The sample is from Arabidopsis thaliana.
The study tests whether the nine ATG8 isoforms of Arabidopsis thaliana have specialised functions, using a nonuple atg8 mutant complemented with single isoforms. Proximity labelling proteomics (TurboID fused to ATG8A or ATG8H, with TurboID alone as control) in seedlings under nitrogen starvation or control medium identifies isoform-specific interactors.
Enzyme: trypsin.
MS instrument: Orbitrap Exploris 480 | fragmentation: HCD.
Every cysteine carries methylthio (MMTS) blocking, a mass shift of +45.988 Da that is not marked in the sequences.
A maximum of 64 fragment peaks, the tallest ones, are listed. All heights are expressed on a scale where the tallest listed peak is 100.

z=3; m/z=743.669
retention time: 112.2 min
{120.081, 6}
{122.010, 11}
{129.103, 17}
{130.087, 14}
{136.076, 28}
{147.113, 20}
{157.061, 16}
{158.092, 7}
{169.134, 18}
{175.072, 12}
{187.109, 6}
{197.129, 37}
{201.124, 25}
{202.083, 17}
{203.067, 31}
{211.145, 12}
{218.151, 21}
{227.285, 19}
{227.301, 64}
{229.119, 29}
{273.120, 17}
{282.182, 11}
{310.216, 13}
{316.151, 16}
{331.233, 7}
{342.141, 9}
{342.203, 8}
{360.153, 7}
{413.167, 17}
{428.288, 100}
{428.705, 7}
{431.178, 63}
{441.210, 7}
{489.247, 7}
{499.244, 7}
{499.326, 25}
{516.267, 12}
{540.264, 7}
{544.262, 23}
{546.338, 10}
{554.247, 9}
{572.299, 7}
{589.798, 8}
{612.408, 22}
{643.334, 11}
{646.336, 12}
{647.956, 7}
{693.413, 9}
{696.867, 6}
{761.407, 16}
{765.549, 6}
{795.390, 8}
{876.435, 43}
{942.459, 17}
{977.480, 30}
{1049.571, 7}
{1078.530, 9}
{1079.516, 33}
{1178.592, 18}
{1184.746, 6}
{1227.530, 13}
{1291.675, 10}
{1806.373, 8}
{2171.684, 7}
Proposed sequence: SDLDIVSNASCTTN[+0.9840]CLAPLAK
Certainty: 0.99
Also possible: none found
PTMs: deamidation on N14 | Elemental formula: C90H153N23O34S4 | Monoisotopic mass: 2227.9833 Da | Explained intensity: 60% | Order not fixed by the main ion series: S1-D2, S7-S10
Fragment assignments: {"y1": 147.113, "y2": 218.151, "y3": 331.233, "y4": 428.288, "y5": 499.326, "y6": 612.408, "y7": 761.407, "y8": 876.435, "y9": 977.480, "y9²⁺": 489.247, "y10": 1078.530, "y11": 1227.530, "b2": 203.067, "b3": 316.151, "b4": 431.178, "b5": 544.262, "b6": 643.334, "y1-H2O": 129.103, "y1-NH3": 130.087, "y2-NH3": 201.124, "b4-H2O": 413.167, "a2": 175.072, "a5": 516.267, "int VS": 187.109, "int SN": 202.083, "int PL": 211.145, "int DL": 229.119, "int SNA": 273.120, "int LAP": 282.182, "int LDI": 342.203, "int SNAS": 360.153}